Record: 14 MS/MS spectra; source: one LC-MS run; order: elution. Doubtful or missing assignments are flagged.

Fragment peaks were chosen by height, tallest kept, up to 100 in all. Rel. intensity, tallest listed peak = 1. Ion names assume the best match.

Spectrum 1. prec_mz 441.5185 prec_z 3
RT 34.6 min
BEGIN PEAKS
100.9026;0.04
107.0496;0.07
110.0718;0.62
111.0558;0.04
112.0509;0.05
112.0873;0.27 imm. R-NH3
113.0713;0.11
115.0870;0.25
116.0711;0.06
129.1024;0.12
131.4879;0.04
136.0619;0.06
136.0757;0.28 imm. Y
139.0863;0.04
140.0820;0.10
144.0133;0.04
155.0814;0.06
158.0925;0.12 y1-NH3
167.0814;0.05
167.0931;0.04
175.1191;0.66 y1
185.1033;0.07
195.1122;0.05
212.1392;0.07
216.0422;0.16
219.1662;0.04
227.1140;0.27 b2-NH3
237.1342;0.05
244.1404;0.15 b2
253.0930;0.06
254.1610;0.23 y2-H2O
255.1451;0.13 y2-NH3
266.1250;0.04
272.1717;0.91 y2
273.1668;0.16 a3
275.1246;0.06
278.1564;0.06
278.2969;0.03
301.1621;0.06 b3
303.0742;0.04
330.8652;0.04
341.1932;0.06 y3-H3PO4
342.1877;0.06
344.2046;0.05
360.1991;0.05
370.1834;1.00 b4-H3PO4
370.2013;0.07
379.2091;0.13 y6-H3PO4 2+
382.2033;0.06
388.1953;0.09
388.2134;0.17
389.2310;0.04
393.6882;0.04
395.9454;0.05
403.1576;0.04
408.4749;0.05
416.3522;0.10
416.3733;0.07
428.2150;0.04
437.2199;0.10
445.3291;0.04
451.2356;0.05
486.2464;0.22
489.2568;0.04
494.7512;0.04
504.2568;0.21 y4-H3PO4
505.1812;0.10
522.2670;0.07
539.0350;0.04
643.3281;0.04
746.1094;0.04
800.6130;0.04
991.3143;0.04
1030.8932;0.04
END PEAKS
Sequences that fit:
  SRGS(ph)PRYS(ph)PR | 0.98
PTMs: phosphorylation on S4 and phosphorylation on S8 | Elemental formula: C48H81N19O21P2 | Calculated monoisotopic mass: 1321.5330 Da | Observed mass: 1321.534 Da

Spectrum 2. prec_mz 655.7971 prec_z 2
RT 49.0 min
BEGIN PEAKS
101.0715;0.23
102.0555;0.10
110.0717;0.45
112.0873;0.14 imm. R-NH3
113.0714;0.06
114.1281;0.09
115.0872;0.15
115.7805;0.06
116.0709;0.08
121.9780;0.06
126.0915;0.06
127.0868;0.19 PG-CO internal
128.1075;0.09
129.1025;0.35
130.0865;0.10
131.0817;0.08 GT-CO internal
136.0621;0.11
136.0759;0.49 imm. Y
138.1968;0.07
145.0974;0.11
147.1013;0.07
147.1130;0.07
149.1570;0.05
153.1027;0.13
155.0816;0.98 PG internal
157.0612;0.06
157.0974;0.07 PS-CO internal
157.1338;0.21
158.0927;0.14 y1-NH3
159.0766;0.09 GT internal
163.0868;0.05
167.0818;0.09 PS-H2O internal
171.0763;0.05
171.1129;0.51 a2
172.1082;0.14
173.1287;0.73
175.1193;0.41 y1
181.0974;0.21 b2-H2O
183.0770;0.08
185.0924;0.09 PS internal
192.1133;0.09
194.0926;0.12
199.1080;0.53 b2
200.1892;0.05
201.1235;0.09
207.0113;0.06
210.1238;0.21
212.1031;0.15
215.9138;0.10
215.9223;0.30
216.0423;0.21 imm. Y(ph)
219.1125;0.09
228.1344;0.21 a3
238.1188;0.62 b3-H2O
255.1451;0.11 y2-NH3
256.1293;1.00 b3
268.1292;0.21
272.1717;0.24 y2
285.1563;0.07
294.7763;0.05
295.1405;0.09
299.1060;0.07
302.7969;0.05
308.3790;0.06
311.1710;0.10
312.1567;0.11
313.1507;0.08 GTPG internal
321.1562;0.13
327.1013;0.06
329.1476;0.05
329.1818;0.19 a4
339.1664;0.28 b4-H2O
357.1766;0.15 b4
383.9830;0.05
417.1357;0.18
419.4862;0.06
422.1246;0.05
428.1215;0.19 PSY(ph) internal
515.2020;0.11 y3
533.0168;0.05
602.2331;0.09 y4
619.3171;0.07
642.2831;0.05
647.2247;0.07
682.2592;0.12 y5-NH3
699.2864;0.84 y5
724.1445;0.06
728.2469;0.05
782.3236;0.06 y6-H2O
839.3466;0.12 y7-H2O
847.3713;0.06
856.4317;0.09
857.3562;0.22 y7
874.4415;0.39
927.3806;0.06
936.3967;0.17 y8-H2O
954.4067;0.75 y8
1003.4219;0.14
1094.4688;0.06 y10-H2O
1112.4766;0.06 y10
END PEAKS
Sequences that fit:
  TPGTPGTPSY(ph)PR | 0.90
PTMs: phosphorylation on Y10 | Elemental formula: C54H84N15O21P | Calculated monoisotopic mass: 1309.5704 Da | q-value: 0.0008 | Observed mass: 1309.580 Da

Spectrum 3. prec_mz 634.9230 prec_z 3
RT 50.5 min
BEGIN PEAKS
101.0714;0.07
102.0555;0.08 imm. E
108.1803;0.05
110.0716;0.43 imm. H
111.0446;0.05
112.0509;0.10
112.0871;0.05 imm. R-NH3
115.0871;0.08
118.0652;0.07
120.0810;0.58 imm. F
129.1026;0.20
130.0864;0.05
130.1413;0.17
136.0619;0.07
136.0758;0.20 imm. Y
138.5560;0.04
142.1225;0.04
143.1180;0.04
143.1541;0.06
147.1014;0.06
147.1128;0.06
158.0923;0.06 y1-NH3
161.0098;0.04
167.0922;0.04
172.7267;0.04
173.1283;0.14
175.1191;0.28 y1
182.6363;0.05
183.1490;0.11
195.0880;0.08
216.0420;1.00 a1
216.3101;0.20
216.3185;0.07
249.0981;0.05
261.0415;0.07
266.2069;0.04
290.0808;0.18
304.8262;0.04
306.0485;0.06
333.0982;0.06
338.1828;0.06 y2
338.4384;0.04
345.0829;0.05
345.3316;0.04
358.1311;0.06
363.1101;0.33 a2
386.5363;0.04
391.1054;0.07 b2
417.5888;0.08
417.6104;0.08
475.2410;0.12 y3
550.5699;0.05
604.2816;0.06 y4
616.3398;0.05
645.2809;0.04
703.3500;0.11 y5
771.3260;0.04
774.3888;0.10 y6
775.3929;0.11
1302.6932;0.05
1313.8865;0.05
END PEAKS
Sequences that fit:
  Y(ph)FDGSGGNNHAVEHYR | 0.85
  YFDGS(ph)GGNNHAVEHYR | 0.05
Localization is not certain.
PTMs: phosphorylation on Y1 | Elemental formula: C79H108N25O29P | Calculated monoisotopic mass: 1901.7482 Da | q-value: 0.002 | Observed mass: 1901.747 Da

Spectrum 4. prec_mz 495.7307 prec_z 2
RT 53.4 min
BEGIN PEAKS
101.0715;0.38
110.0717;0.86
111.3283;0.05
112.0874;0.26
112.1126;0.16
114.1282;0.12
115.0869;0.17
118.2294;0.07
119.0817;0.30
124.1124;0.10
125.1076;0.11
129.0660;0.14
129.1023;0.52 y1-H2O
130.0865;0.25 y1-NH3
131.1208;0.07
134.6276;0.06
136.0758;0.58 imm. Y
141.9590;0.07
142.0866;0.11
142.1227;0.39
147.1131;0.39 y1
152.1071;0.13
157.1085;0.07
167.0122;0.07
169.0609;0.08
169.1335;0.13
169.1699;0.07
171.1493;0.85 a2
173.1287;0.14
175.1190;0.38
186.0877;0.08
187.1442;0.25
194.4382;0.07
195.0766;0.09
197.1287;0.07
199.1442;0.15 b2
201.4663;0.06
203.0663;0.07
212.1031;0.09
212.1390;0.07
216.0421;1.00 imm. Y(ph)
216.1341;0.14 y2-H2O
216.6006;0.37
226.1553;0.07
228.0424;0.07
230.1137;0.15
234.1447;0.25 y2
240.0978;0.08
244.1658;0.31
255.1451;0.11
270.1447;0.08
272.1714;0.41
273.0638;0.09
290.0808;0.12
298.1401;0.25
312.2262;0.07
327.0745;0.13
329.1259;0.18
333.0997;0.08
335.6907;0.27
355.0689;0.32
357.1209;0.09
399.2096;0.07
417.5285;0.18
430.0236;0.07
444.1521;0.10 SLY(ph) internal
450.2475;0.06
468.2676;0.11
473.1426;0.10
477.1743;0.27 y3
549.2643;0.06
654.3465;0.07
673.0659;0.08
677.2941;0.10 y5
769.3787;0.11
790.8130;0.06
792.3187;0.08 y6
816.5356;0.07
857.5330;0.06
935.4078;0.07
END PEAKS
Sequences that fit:
  VVDSLY(ph)SK | 0.98
PTMs: phosphorylation on Y6 | Elemental formula: C41H68N9O17P | Calculated monoisotopic mass: 989.4471 Da | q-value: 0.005 | Observed mass: 989.447 Da

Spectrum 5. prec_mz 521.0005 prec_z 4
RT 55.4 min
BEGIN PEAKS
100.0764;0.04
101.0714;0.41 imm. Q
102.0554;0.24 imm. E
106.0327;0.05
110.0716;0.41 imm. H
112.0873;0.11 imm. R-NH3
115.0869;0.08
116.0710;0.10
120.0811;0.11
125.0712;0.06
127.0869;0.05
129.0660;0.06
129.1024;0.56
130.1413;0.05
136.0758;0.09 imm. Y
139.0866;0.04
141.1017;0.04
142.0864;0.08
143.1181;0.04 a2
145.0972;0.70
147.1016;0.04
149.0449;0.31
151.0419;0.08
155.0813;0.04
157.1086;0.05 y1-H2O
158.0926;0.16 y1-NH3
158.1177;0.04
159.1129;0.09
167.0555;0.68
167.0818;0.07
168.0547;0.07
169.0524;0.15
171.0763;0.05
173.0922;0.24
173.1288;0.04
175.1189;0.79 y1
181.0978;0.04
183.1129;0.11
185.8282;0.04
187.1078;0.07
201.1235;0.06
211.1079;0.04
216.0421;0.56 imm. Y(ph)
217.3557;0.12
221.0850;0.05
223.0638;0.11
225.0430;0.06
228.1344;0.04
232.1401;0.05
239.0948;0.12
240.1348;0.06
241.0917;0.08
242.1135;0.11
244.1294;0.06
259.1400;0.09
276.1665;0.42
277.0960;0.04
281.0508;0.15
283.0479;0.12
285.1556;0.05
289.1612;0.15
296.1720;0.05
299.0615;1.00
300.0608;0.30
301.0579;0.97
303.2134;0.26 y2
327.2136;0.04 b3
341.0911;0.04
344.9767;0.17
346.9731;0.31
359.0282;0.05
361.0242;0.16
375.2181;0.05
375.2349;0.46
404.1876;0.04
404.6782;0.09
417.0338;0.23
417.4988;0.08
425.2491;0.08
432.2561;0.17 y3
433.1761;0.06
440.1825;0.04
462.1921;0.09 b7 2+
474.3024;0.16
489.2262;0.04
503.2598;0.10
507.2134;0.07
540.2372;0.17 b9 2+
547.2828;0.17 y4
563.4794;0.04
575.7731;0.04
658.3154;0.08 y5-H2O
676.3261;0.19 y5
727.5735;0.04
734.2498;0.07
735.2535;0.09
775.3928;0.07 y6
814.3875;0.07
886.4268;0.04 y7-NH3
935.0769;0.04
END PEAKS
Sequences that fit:
  GLREY(ph)HSVGVQVEDEKR | 0.95
PTMs: phosphorylation on Y5 | Elemental formula: C85H138N27O32P | Calculated monoisotopic mass: 2079.9739 Da | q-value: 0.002 | Observed mass: 2079.973 Da

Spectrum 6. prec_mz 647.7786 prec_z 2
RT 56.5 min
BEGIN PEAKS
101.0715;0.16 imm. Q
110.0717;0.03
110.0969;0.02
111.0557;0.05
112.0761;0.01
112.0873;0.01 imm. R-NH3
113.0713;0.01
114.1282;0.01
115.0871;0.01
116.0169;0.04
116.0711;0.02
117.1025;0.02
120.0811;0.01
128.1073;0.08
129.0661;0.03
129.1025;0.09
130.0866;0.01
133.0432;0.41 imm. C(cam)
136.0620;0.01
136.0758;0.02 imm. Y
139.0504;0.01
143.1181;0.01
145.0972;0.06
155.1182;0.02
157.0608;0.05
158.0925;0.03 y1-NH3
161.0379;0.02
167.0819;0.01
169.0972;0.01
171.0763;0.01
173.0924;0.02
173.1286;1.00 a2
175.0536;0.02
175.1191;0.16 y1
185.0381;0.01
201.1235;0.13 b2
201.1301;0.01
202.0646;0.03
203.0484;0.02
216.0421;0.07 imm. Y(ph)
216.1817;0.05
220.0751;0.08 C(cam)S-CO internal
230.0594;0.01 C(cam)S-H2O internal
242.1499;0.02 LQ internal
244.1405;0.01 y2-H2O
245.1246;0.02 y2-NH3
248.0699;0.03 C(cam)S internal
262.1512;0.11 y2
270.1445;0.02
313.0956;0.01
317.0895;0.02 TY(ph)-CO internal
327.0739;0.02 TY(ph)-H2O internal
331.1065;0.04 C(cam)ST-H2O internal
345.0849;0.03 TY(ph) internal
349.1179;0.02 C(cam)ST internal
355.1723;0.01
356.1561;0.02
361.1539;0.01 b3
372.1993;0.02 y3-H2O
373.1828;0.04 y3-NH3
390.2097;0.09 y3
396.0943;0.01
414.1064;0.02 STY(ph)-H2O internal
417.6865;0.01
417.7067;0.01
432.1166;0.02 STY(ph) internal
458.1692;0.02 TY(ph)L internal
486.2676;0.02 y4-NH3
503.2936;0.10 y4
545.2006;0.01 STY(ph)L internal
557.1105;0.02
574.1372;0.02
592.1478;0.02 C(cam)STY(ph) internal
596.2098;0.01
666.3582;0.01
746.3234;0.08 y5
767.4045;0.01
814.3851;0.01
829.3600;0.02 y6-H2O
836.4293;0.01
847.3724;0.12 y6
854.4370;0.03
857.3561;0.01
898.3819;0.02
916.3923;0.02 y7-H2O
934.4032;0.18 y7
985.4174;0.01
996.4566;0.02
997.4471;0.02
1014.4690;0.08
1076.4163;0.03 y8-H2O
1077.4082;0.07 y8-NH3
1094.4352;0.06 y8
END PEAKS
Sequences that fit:
  TVC(cam)STY(ph)LQSR | 0.85
  TVC(cam)ST(ph)YLQSR | 0.10
Localization is not certain.
PTMs: carbamidomethylation on C3 and phosphorylation on Y6 | Elemental formula: C50H84N15O21PS | Calculated monoisotopic mass: 1293.5425 Da | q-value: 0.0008 | Observed mass: 1293.543 Da

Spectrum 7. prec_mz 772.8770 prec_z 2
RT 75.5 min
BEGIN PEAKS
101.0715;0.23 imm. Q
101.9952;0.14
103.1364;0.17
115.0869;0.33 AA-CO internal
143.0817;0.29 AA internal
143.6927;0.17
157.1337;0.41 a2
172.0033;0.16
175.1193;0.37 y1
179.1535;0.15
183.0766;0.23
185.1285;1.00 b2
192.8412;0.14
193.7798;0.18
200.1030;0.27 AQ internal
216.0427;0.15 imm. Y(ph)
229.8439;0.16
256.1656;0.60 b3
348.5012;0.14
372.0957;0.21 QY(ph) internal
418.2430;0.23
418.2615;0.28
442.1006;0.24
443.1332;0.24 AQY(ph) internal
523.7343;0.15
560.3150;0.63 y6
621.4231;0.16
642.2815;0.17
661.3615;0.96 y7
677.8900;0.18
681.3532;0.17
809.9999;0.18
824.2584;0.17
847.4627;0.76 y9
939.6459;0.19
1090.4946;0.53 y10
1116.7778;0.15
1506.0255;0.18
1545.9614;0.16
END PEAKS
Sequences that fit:
  IAAAQY(ph)SVTGSAVAR | 0.99
PTMs: phosphorylation on Y6 | Elemental formula: C63H106N19O24P | Calculated monoisotopic mass: 1543.7396 Da | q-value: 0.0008 | Observed mass: 1543.739 Da

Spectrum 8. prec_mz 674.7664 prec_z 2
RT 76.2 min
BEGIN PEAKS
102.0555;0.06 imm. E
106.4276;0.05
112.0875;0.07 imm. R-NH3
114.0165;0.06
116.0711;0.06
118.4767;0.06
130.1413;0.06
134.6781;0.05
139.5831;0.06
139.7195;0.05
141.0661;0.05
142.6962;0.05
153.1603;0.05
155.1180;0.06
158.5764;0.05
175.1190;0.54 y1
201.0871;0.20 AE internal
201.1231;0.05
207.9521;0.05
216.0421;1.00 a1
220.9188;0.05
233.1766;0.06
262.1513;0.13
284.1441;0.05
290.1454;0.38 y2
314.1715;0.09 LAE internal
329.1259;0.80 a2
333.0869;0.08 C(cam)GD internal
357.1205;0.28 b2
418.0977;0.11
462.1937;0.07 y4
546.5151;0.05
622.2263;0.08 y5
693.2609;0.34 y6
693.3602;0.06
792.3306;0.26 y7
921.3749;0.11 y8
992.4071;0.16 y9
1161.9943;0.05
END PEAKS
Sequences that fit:
  Y(ph)LAEVAC(cam)GDDR | 0.95
PTMs: phosphorylation on Y1 and carbamidomethylation on C7 | Elemental formula: C52H82N15O23PS | Calculated monoisotopic mass: 1347.5166 Da | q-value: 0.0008 | Observed mass: 1347.518 Da

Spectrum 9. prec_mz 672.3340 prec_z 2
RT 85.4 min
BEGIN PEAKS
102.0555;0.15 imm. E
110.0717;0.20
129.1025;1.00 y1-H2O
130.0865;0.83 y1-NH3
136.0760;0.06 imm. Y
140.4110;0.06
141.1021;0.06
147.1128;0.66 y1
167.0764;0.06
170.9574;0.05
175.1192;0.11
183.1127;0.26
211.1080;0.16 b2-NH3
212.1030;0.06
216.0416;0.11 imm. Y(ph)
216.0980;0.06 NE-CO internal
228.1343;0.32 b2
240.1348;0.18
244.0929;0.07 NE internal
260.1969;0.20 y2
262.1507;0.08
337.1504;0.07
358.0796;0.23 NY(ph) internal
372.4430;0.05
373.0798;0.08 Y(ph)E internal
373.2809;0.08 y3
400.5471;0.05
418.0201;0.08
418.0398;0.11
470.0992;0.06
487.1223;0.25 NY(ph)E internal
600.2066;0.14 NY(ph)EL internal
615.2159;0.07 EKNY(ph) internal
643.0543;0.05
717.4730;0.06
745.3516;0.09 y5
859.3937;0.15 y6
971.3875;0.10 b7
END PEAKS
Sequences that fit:
  LNEKNY(ph)ELLK | 0.99
PTMs: phosphorylation on Y6 | Elemental formula: C57H95N14O21P | Calculated monoisotopic mass: 1342.6534 Da | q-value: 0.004 | Observed mass: 1342.653 Da

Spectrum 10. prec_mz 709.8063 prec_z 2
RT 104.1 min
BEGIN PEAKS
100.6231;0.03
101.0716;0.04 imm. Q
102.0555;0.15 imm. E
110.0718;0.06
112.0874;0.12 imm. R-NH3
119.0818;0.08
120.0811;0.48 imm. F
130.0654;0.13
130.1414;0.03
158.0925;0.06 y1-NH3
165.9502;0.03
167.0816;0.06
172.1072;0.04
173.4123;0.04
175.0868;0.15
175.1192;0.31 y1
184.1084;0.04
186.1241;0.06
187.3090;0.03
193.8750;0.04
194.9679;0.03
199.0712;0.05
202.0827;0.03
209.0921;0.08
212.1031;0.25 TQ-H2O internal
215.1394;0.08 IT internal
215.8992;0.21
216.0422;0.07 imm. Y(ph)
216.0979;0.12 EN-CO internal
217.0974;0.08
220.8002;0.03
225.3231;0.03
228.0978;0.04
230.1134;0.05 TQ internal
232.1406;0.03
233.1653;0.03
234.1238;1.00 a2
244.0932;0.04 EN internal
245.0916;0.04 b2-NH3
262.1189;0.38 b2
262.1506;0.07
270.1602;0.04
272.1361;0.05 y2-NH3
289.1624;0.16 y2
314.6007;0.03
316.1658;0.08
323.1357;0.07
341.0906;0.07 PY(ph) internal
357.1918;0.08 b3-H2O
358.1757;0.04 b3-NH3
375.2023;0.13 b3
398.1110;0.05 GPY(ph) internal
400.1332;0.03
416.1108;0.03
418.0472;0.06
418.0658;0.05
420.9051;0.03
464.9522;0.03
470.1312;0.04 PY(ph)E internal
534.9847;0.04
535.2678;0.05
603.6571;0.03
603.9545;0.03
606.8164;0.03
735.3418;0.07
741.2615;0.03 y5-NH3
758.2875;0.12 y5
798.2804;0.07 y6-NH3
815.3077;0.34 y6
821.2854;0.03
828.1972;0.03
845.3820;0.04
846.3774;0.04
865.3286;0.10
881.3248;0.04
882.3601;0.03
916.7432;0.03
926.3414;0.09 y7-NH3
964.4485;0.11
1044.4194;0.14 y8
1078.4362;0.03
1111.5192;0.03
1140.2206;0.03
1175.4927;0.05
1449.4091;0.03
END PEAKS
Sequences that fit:
  NFITQGPY(ph)ENR | 0.98
PTMs: phosphorylation on Y8 | Elemental formula: C59H88N17O22P | Calculated monoisotopic mass: 1417.6027 Da | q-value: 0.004 | Observed mass: 1417.598 Da

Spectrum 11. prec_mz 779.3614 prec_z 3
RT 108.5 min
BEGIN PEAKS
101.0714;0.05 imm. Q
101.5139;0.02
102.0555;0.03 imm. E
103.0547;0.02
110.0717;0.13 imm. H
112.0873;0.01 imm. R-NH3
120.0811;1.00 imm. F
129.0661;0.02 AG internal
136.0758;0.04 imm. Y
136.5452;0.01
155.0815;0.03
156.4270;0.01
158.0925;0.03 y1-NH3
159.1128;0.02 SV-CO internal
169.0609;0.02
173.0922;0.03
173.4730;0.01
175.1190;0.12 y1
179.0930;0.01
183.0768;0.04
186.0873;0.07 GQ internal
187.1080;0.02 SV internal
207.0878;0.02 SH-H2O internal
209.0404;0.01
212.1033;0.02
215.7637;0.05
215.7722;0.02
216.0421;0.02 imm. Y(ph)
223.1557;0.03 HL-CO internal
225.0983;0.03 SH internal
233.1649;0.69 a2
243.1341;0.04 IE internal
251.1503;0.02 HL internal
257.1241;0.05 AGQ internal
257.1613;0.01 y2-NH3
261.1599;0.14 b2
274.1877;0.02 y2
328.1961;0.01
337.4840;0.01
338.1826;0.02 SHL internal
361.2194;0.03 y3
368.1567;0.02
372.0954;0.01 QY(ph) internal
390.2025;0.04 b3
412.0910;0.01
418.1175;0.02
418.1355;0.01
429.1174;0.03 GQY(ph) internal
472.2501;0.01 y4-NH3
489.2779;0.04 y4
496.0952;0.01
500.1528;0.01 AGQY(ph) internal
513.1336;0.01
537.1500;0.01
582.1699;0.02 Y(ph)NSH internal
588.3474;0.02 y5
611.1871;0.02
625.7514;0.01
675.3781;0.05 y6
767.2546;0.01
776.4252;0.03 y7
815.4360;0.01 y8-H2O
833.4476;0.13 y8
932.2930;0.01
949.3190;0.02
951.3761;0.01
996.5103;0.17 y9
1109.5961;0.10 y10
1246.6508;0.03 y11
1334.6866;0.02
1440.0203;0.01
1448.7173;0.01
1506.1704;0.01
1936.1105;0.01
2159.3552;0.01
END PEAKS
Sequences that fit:
  FIEAGQY(ph)NSHLYGTSVQSVR | 0.85
  FIEAGQYNS(ph)HLYGTSVQSVR | 0.10
Localization is not certain.
PTMs: phosphorylation on Y7 | Elemental formula: C100H151N28O35P | Calculated monoisotopic mass: 2335.0634 Da | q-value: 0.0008 | Observed mass: 2335.062 Da

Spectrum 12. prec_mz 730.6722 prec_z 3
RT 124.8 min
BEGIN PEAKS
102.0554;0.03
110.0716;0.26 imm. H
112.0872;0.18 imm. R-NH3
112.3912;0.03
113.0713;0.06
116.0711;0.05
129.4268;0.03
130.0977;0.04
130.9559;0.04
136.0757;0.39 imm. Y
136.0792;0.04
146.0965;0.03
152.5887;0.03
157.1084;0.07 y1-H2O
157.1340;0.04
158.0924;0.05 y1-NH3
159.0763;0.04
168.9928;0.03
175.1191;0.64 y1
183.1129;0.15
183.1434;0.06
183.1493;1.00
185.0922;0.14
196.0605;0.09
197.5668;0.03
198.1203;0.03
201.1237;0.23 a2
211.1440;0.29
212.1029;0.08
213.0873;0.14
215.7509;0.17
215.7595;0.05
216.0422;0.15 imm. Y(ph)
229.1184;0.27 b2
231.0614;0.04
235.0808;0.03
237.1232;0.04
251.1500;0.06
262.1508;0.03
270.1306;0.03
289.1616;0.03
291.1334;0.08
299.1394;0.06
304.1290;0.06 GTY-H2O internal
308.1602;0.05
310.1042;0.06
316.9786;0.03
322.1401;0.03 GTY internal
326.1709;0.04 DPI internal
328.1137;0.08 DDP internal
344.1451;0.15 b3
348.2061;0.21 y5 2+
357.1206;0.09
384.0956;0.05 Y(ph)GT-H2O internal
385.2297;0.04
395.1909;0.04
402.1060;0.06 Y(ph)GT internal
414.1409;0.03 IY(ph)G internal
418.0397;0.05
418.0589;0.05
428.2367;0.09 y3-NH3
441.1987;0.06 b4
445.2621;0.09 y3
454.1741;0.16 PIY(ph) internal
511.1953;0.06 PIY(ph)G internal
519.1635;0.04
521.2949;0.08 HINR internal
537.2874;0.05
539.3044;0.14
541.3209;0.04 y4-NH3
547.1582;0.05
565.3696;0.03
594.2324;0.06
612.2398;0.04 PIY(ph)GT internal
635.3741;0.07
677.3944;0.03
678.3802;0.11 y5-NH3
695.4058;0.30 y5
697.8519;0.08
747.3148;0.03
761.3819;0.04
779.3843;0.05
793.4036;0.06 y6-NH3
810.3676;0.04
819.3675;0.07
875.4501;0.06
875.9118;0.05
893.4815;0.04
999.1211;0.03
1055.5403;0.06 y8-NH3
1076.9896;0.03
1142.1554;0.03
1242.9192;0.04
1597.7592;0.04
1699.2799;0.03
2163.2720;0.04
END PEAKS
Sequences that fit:
  IDDPIY(ph)GTYYVDHINRR | 0.70
  IDDPIYGTY(ph)YVDHINRR | 0.20
Localization is not certain.
Observed mass: 2188.995 Da

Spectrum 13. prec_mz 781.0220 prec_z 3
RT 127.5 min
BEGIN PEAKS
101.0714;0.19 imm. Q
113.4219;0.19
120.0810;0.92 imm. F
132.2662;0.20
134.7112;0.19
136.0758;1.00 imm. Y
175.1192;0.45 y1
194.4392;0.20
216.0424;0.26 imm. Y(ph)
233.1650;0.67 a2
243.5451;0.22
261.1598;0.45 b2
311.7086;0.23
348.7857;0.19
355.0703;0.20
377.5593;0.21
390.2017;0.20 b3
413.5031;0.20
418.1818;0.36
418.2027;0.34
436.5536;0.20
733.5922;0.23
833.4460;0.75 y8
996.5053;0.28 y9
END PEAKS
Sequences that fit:
  FIEAGQY(ph)NDNLYGTSVQSVR | 0.85
PTMs: phosphorylation on Y7 | Elemental formula: C99H150N27O37P | Calculated monoisotopic mass: 2340.0424 Da | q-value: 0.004 | Observed mass: 2340.044 Da

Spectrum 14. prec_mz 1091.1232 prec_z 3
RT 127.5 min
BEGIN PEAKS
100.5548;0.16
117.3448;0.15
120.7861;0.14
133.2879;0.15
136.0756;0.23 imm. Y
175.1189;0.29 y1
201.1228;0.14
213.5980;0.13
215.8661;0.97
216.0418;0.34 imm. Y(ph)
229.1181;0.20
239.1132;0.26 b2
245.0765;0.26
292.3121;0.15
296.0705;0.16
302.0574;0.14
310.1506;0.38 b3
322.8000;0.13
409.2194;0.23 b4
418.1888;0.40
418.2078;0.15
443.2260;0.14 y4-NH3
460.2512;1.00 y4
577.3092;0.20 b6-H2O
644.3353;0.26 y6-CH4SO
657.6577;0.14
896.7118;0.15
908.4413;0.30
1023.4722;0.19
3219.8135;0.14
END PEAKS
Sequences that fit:
  THAVSVSETDDYAEIIDEEDTY(ph)TM(ox)PSTR | 0.20
  THAVSVSETDDYAEIIDEEDT(ph)YTM(ox)PSTR | 0.15
  THAVSVSETDDY(ph)AEIIDEEDTYTM(ox)PSTR | 0.10
  THAVSVSETDDYAEIIDEEDTYT(ph)M(ox)PSTR | 0.05
Localization is not certain.
Observed mass: 3270.348 Da

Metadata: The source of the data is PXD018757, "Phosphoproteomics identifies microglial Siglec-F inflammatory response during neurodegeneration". Sampled organism(s): Mus musculus. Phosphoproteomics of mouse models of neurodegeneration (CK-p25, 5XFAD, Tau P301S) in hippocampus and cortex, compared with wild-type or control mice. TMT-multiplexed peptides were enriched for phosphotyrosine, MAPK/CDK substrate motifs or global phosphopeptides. Experimental condition: method: TMT labelled, phosphopeptide enrichment, LC-MS/MS; extract: phosphotyrosine enrichment. Enzyme: trypsin. The method of fragmentation was HCD.